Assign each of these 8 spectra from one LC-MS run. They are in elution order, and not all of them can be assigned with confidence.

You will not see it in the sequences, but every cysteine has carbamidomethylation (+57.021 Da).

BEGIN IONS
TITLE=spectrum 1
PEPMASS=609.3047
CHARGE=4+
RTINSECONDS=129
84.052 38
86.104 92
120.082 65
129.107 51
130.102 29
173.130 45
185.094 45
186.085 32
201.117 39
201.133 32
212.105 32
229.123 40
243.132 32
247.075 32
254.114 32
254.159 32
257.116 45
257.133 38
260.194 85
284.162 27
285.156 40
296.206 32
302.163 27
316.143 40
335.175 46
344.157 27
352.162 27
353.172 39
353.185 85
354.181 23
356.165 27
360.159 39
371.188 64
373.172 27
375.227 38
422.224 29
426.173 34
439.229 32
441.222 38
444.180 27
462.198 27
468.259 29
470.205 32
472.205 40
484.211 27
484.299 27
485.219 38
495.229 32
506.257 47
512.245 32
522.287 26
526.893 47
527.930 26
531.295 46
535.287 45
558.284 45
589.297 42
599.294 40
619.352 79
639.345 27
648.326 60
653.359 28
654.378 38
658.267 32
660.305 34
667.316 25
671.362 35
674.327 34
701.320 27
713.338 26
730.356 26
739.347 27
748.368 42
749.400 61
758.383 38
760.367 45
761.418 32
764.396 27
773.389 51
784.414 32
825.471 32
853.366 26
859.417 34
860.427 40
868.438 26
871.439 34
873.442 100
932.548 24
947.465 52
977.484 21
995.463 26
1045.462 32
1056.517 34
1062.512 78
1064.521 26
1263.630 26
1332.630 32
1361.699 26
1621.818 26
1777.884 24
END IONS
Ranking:
  NAALSLTMSPSVSLDAQELMDIK: high
Explained peaks:
mz,ion
186.09,b2
260.19,y2
353.19,b4-NH3
360.16,internal LMD
371.19,internal QEL
375.23,y3
439.23,b5-H2O
506.26,y4
599.29,internal PSVSLD
619.35,y5
653.36,b7-H2O
671.36,b7
764.40,y14-H2O++
773.39,y14++
784.41,b8-H2O
859.42,y7-NH3
871.44,b9-H2O
873.44,y16-H2O++
947.47,y8
1045.46,y9-NH3
1056.52,b11-NH3
1062.51,y9
1361.70,y12

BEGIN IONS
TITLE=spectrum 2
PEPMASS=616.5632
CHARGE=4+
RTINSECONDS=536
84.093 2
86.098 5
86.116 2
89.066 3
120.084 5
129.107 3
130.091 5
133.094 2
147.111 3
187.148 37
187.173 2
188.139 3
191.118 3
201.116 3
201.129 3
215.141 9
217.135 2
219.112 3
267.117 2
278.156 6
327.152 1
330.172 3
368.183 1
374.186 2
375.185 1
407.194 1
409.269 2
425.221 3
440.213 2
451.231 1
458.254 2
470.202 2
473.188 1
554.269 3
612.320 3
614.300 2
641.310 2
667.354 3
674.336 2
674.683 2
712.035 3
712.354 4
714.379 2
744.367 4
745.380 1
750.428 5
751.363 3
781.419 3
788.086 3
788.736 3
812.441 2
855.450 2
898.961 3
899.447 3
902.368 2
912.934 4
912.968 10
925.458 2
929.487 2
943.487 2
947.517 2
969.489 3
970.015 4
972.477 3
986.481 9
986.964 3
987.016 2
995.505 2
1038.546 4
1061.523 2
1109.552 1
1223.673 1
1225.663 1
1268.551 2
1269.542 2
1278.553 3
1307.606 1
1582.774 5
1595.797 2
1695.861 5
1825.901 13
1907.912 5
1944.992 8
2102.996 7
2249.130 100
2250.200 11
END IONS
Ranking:
  TIDLLRDELNQAREEIEFMK: moderate
  TIDILRDELNQAREEIEFMK: very low
Explained peaks (first sequence):
mz,ion
86.10,imm. L/I
147.11,y1
187.15,a2
215.14,b2
278.16,y2
330.17,b3
425.22,y3
554.27,y4
612.32,precursor-NH3++++
667.35,y5
674.34,y16+++
712.04,y17+++
745.38,y12-H2O++
788.09,y19+++
898.96,b15++
1907.91,y15
2249.13,y18

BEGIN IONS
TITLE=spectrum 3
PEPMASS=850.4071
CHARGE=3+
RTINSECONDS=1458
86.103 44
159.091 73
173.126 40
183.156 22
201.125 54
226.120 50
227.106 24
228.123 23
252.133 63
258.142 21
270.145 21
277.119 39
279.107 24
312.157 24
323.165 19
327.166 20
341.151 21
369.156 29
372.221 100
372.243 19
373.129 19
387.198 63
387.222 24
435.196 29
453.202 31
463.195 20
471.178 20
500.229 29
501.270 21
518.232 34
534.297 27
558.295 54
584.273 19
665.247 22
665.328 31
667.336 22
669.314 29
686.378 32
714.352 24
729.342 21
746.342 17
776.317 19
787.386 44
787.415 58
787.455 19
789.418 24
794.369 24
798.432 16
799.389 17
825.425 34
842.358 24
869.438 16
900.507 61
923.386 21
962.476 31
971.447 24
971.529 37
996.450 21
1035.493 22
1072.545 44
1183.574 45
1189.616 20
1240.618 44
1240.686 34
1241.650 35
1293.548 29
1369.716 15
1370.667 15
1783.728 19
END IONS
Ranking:
  SLWM[Oxidation]FEEQIEPATALTQWPQK: high
Explained peaks:
mz,ion
159.09,imm. W
173.13,a2
201.13,b2
252.13,internal PAT-H2O
258.14,y2-NH3
270.15,internal PAT
372.22,y3
387.20,b3
387.22,internal TALT
558.30,y4
787.42,y6
900.51,y7
971.53,y8
1240.69,y11
1369.72,y12

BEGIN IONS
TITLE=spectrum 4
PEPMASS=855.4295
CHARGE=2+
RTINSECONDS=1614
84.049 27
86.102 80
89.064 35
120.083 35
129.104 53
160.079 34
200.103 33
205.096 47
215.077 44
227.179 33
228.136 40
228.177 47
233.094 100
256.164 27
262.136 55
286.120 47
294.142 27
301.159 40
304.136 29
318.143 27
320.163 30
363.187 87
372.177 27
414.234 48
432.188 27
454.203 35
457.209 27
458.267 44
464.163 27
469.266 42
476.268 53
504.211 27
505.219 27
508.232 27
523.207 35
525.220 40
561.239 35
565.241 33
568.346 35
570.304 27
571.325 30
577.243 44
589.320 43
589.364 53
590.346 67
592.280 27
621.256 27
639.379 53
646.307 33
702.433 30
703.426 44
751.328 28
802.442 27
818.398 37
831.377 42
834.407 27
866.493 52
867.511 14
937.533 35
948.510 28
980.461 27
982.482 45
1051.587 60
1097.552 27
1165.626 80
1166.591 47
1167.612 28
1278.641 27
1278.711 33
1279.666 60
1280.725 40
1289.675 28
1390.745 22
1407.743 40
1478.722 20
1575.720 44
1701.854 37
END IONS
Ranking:
  MTAQLDNAYILLTDK: very high
Explained peaks:
mz,ion
233.09,b2
262.14,y2
286.12,b3-H2O
304.14,b3
363.19,y3
414.23,internal TAQL
432.19,b4
458.27,y4-H2O
476.27,y4
589.36,y5
702.43,y6
1165.63,y10
1278.71,y11

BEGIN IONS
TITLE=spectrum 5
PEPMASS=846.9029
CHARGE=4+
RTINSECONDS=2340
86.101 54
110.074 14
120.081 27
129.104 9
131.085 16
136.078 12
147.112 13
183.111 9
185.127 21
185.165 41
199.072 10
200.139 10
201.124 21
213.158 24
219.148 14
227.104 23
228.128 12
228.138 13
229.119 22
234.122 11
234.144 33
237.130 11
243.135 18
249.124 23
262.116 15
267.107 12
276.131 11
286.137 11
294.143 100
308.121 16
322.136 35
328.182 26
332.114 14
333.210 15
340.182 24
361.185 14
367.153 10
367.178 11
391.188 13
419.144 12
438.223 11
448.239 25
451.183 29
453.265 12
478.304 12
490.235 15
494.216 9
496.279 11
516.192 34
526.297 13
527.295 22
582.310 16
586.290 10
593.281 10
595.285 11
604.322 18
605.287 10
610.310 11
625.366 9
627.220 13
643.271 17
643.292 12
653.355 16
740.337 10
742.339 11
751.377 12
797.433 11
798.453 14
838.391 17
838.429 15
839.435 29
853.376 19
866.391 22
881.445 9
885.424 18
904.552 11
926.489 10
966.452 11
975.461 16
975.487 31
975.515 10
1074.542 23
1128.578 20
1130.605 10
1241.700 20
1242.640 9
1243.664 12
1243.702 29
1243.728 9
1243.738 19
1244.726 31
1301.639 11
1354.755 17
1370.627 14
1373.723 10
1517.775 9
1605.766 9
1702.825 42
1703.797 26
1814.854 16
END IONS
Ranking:
  VIDMSSGYLNLNFVEPSSEDIVHSFGVDVSK: high
Explained peaks:
mz,ion
120.08,imm. F
136.08,imm. Y
147.11,y1
185.17,a2
213.16,b2
234.14,y2
308.12,internal SGY
328.18,b3
333.21,y3
361.19,internal NFV
448.24,y4
516.19,internal PSSED
604.32,y6
838.43,y8
853.38,b8
966.45,b9
975.49,y9
1074.54,y10
1605.77,y15
1702.83,y16
1814.85,y17-NH3

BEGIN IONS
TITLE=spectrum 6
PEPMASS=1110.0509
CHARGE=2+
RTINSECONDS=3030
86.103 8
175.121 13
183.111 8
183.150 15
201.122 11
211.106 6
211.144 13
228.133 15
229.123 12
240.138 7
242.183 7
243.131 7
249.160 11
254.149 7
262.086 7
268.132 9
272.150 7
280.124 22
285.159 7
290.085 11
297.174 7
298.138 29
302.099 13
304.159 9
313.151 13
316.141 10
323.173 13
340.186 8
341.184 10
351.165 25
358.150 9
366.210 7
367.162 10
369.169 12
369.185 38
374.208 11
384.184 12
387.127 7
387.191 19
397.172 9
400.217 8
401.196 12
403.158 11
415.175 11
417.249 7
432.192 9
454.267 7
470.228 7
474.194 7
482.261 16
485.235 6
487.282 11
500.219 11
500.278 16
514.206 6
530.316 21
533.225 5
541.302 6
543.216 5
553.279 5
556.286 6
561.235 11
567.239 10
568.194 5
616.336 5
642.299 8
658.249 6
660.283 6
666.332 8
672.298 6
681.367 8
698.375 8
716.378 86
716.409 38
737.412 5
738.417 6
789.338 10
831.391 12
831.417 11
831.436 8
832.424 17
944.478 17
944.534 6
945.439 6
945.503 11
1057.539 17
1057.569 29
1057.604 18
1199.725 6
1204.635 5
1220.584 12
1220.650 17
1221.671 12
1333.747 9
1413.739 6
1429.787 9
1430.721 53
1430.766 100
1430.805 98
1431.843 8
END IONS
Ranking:
  EVSALCEPLYLIDGELLER: moderate
  EVSAICEPLYLIDGELLER: very low
Explained peaks (first sequence):
mz,ion
175.12,y1
201.12,a2
211.11,b2-H2O
229.12,b2
298.14,b3-H2O
302.10,internal DGE
304.16,y2
369.19,b4-H2O
374.21,internal PLY
387.19,b4
400.22,y3-NH3
417.25,y3
432.19,internal SALC
482.26,b5-H2O
500.22,internal LCEP
500.28,b5
642.30,b6-H2O
698.38,y6-H2O
716.41,y6
789.34,b7
831.42,y7
1057.60,y9
1220.65,y10
1333.75,y11
1413.74,y12-NH3
1430.81,y12

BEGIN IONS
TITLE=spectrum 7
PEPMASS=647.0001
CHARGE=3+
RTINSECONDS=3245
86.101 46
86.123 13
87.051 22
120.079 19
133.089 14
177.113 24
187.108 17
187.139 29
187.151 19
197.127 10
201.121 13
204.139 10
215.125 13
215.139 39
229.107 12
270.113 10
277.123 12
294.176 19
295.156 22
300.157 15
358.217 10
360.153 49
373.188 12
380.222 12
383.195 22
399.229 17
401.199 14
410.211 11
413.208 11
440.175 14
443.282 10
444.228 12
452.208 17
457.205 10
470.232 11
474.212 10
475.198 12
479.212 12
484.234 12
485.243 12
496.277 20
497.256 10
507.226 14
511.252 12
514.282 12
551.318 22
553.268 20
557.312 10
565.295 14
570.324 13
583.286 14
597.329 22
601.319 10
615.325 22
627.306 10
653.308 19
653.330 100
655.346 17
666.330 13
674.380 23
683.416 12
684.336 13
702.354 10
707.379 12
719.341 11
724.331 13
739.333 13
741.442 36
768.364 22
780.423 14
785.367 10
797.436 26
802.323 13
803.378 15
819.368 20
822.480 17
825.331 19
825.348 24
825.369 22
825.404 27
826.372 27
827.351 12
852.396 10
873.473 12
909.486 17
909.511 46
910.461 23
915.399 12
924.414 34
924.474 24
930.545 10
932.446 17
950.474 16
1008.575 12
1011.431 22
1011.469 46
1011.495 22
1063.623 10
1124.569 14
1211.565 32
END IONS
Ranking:
  TLIDATLSLSVGDPFDFK: very high
Explained peaks:
mz,ion
120.08,imm. F
187.14,a2
197.13,b2-H2O
215.14,b2
294.18,y2
360.15,internal DPF
401.20,internal IDAT
496.28,b5-H2O
514.28,b5
597.33,b6-H2O
615.33,b6
653.33,y5
768.36,y6
797.44,b8-H2O
825.37,y7
910.46,y17-H2O++
1011.47,y9
1124.57,y10
1211.57,y11

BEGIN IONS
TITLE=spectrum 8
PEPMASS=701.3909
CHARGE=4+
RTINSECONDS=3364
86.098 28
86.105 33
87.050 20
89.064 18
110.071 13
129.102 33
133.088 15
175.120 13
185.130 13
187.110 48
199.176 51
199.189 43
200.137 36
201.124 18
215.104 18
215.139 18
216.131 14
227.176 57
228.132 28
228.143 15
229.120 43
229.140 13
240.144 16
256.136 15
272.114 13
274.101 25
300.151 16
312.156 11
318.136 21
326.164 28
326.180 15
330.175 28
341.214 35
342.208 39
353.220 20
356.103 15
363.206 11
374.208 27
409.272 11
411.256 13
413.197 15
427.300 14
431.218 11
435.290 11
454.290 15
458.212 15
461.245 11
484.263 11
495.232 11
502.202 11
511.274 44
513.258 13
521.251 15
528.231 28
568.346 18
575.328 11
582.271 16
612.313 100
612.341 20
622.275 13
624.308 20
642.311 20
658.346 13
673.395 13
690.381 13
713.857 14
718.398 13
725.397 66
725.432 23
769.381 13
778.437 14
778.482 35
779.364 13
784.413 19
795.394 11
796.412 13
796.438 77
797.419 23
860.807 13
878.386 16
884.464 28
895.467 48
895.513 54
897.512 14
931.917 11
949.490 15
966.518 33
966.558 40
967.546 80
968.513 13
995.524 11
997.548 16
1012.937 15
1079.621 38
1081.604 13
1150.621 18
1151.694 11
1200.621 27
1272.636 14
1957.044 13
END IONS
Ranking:
  LLNITSEIKPLDISDAIAVAITHAQR: high
Explained peaks:
mz,ion
86.10,imm. L/I
110.07,imm. H
175.12,y1
199.18,a2
227.18,b2
256.14,y4++
274.10,internal SDA
300.15,internal DAI
341.21,b3
363.21,y6++
374.21,y3
511.27,y4
612.31,y5
725.40,y6
778.44,y7-H2O
796.44,y7
895.51,y8
966.56,y9
1079.62,y10

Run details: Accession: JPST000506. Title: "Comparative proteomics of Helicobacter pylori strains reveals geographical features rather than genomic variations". The sample: organism: Helicobacter pylori. Cleavage enzyme: trypsin.